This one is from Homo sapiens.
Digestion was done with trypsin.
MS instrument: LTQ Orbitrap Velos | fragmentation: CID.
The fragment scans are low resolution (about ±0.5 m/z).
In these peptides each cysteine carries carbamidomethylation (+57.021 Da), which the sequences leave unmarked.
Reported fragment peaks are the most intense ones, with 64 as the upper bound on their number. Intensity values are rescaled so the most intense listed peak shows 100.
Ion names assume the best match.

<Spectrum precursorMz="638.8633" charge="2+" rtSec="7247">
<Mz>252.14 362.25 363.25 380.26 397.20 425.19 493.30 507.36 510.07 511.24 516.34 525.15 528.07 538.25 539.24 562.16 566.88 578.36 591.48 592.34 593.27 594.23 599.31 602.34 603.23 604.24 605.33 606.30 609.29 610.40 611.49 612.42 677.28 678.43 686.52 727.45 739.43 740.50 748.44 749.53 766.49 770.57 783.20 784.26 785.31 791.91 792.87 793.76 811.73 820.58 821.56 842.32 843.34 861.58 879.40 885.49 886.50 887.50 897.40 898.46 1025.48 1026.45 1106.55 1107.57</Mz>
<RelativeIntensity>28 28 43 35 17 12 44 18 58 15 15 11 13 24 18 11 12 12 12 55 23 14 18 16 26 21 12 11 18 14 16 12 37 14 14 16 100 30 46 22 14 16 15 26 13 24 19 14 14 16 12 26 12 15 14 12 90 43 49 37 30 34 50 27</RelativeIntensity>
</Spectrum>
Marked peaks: 739.43 = y6; 886.50 = y7; 592.34 = y5; 1106.55 = y9; 897.40 = b8; 493.30 = y4; 887.50 = y7 M+1; 380.26 = y3; 740.50 = y6 M+1; 1025.48 = b9; 252.14 = y2; 1107.57 = y9 M+1; 784.26 = b7; 538.25 = b5; 593.27 = y5 M+1; 879.40 = b8-H2O; 785.31 = b7 M+1
Hits:
1) GIGYFFVLQPK[Label:13C(6)15N(2)] (99%)
Mods: a heavy SILAC label on K11; Elemental formula: C58[13C]6H93N11[15N]2O14; Calculated monoisotopic mass: 1275.7107 Da; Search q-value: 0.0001; Source protein: A disintegrin and metalloproteinase with thrombospondin motifs 1 (ADAMTS1, Q9UHI8); Neutral mass: 1275.712 Da